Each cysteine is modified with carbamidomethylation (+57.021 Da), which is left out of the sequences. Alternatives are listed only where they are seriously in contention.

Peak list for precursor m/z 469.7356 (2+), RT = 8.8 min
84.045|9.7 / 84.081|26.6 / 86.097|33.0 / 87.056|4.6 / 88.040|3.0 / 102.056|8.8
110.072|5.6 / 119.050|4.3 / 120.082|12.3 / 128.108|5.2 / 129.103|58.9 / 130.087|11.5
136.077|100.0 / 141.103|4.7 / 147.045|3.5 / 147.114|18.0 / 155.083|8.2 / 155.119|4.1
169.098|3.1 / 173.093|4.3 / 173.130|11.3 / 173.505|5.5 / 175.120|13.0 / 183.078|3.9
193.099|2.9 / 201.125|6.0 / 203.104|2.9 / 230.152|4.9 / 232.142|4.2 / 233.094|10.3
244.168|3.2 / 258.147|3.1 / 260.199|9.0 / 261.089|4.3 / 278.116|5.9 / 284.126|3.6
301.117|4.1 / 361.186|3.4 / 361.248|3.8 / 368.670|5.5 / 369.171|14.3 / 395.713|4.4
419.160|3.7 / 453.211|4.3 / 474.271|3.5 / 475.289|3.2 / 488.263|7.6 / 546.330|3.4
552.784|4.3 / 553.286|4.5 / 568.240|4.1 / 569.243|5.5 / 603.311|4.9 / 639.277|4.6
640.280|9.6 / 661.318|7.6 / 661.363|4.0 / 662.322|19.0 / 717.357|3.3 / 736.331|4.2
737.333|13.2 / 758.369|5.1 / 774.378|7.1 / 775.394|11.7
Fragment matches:
mz,ion
84.081,imm(K-NH3)
86.097,imm(L/I)
87.056,imm(N)
88.040,imm(D)
136.077,imm(Y)
260.199,y2
261.089,b2-NH3
278.116,b2
301.117,int. NDA
361.248,y3
475.289,y4
546.330,y5
661.363,y6
758.369,y7-NH3
775.394,y7
Proposed peptide: YNDANTKL - very strong, 99%
Calculated monoisotopic mass: 937.4505 Da
Matched intensity: 37%
Backbone bonds with an ion: 6 of 7
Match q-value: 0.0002
Protein's organism: Saccharomyces cerevisiae
Precursor neutral mass: 937.457 Da
Stretches of unproven order: K7-L8

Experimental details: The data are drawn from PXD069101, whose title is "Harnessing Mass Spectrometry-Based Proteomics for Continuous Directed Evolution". Species: Saccharomyces cerevisiae. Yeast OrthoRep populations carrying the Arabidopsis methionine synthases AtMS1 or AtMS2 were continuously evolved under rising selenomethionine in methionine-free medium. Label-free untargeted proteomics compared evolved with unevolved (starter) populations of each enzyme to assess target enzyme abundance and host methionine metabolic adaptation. Sample conditions: method: nano C18 LC, Orbitrap Fusion DDA, label-free. The protease here was trypsin. The fragmentation method was HCD.